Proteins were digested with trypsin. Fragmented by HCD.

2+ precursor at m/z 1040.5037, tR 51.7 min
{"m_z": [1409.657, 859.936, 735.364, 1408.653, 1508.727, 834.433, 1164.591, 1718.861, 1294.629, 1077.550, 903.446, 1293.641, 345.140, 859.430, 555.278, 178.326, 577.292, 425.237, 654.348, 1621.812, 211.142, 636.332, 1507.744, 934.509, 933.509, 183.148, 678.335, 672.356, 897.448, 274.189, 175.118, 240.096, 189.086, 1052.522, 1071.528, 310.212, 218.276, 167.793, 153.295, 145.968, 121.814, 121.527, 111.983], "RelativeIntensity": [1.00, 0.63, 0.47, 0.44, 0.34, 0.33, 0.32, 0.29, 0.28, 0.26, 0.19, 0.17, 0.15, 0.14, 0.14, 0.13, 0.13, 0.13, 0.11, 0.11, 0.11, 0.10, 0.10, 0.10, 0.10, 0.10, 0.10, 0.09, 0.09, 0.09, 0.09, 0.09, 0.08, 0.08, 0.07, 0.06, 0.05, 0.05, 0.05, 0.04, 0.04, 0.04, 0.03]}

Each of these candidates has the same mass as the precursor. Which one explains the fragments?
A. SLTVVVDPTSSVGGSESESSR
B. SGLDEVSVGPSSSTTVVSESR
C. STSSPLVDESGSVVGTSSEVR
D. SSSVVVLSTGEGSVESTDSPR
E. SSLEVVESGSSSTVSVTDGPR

Answer: C
Matches (b and y ions) = 1 for A, 4 for B, 15 for C, 1 for D and 1 for E.

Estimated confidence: near certain, 99%
Labelled peaks: y7 = 735.364, y14 = 1408.653, y8 = 834.433, y12 = 1164.591, y11 = 1077.550, y13 = 1293.641, b4-H2O = 345.140, y17^2 = 859.430, b6-H2O = 555.278, y5 = 577.292, internal-PLVD = 425.237, b7-H2O = 654.348, internal-PL = 211.142, y15 = 1507.744, y9 isotope = 934.509, y9 = 933.509, internal-PL-CO = 183.148, y6 = 678.335, b7 = 672.356, y2 = 274.189, y1 = 175.118, b2 = 189.086, internal-PLV = 310.212